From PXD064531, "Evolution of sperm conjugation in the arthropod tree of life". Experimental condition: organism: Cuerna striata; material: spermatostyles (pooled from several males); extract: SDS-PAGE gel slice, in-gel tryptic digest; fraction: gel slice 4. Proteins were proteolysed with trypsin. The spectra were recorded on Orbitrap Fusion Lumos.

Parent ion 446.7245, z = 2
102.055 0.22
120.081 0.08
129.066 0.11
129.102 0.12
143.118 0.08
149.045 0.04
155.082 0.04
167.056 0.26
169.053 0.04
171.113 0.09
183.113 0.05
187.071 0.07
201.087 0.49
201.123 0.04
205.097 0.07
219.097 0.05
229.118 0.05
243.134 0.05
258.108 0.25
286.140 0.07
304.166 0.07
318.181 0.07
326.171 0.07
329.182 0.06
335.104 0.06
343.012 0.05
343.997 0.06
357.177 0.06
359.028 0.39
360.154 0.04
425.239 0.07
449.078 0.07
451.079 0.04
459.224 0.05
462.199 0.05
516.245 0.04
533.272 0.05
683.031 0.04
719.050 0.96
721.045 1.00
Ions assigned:
102.055 imm(E)
120.081 imm(F)
129.066 b2
201.087 y2-H2O
219.097 y2
258.108 b3
329.182 a4
357.177 b4
Potential peptides: {"AGEVFGLEA": 0.95}
PTMs: none
Error: +0.7 ppm
Bond coverage: 4 of 8
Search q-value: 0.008
From protein: MICOS complex subunit MIC13 (g.11060, A0A1B6GB62)
Residues: 163-171